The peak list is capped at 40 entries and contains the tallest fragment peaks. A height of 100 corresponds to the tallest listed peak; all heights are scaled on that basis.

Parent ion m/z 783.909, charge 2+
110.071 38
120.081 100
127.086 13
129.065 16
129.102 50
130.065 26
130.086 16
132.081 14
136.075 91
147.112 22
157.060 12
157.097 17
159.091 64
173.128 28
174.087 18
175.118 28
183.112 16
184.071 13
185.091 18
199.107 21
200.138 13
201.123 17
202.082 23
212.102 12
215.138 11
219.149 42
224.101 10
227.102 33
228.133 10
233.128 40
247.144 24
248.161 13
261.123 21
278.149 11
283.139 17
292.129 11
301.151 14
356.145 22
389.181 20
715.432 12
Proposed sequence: VFSPEEVSAM(ox)ILTK
Est. probability: 0.60
Labelled peaks:
120.081: imm(F)
129.102: y(1)-H2O
130.086: y(1)-NH3
147.112: y(1)
219.149: a(2)
247.144: b(2)
248.161: y(2)
356.145: internal-PEE
715.432: y(7)-CH4SO

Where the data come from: The proteins were cleaved with trypsin. For these spectra the fragmentation method was HCD.